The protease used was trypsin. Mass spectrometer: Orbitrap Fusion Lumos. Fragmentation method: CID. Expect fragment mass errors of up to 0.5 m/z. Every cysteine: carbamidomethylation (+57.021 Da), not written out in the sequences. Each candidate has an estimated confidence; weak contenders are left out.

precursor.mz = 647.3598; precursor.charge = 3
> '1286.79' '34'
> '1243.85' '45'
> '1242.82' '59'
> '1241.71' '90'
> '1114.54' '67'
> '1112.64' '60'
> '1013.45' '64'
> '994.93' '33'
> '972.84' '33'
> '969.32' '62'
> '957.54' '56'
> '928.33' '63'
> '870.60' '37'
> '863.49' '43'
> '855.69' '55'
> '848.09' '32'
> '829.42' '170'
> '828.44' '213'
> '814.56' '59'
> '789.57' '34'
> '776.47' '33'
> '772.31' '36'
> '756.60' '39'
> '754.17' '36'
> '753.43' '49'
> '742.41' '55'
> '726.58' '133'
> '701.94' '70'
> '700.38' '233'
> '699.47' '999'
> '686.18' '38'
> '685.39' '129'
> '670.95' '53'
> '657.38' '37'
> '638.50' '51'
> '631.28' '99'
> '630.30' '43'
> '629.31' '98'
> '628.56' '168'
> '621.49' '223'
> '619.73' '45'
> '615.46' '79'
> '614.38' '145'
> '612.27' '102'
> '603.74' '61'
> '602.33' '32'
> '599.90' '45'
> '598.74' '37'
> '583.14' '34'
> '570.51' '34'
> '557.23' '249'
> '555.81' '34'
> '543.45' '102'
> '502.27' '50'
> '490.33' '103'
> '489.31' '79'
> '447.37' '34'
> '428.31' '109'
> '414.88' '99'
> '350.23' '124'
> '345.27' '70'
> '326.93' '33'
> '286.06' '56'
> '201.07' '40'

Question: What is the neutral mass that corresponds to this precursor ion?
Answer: The calculation (m/z − 1.00728) × 3 returns 1939.058 Da.

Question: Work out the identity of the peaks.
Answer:
m/z 345.27: y3 +VAR
m/z 489.31: y5 +GS
m/z 602.33: y6 +L
m/z 699.47: y7 +P
m/z 350.23: y7++
m/z 828.44: y8 +E
m/z 414.88: y8++
m/z 543.45: y11++ +TGV
m/z 599.90: y12++ +L
m/z 628.56: y13++ +G
m/z 870.60: y17++
m/z 201.07: b2 +TV
m/z 428.31: b4 +VQ
m/z 614.38: b5 +W
m/z 685.39: b6 +A
m/z 742.41: b7 +G
m/z 1013.45: b10 +LTG
m/z 1112.64: b11 +V
m/z 557.23: b11++
m/z 1241.71: b12 +E
m/z 621.49: b12++
m/z 726.58: b14++ +PL
m/z 848.09: b17++ +GSV
m/z 612.27: b12-H2O++
m/z 657.38: a6
m/z 700.38: y7 isotope
m/z 1242.82: b12 isotope

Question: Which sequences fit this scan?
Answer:
  TVVQWAGLTGVEPLGSVAR | near certain, 99%

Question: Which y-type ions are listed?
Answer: y3, y5, y6, y7, y8, y11, y12, y13 and y17.

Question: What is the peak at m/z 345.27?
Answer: m/z 345.27 is assigned as y3, that is, the last 3 residues (VAR), charge 1+.